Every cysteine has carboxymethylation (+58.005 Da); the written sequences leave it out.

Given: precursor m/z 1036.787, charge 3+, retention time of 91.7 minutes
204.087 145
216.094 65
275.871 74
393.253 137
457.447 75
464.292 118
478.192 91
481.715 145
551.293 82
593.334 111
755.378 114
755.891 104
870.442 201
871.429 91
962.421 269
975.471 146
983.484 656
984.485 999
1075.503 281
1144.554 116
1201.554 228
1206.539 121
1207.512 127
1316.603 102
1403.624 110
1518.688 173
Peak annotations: 393.253 y3+, 464.292 y4+, 481.715 b8++, 593.334 y5+, 870.442 y7+, 962.421 b8+, 1075.503 b9+, 1144.554 y9+, 1201.554 y10+, 1206.539 b10+, 1316.603 b12-H2O+
Suggested sequence: M(ox)KEEEVEALMAGQEDSNGCINYEAFVK
ID confidence: 0.90
Modifications: oxidation on M1; Formula: C130H202N32O50S3; Bonds covered: 9 of 26; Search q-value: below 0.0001

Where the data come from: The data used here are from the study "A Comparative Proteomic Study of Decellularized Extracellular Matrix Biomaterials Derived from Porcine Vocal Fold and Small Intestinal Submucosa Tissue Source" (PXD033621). Taxonomy: Sus scrofa. Digested with trypsin. The mass spectrometer used for acquisition was Orbitrap Fusion.